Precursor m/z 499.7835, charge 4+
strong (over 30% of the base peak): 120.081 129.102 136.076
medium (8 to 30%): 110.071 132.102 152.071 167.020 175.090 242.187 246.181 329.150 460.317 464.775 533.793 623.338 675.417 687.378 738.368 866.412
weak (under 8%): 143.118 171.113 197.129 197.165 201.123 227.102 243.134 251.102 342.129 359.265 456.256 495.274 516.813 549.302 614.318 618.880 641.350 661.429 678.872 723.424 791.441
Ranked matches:
- KLGGKGYKLSPEDYTLKV, 90%
Modified residues: none; Calculated monoisotopic mass: 1995.1041 Da; Matched intensity: 26%; Cleavages seen: 7 of 17; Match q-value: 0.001; From protein: Cathepsin D (CTSD, P07339); Protein positions: 341-358; Neutral mass: 1995.105 Da; Order not shown by the fragments: G3-S10, P11-D13, K17-V18
Ions assigned:
246.181 → y2
359.265 → y3
460.317 → y4
623.338 → y17^3
242.187 → b2
516.813 → b10^2
687.378 → b13^2
495.274 → precursor-H2O^4
342.129 → internal-PED
136.076 → imm. Y

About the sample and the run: The study covers Escherichia coli and Homo sapiens. The peptides under study were measured in the absence of a protease digestion step. Instrument and fragmentation method: Orbitrap Exploris 480, HCD.